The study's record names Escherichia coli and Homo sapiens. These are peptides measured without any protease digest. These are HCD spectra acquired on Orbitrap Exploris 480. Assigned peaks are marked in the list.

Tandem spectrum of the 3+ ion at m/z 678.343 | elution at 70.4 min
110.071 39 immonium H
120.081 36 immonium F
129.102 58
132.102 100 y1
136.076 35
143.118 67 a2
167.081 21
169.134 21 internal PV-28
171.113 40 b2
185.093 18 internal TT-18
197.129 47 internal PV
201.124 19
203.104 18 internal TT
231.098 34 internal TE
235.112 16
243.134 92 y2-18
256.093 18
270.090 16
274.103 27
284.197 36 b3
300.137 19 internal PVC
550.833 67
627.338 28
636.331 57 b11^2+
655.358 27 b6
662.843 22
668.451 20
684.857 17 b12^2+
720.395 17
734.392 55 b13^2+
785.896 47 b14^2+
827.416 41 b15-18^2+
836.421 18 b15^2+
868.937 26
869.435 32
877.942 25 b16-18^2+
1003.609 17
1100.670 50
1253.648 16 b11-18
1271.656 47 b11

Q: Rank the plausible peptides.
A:
1. GILFSHPRDFTPVCTTEL	near certain, 99%

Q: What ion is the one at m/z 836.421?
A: Identity of m/z 836.421: b15^2+ - the first 15 residues (GILFSHPRDFTPVCT), charge 2+.

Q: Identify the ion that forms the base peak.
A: m/z 132.102 is labelled y1, which refers to the last residue (L), charge 1+.

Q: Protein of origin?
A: Peroxiredoxin-6 (PRDX6, P30041, Homo sapiens), residues 34 to 51.

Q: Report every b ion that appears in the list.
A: b2, b3, b6, b11, b12, b13, b14 and b15.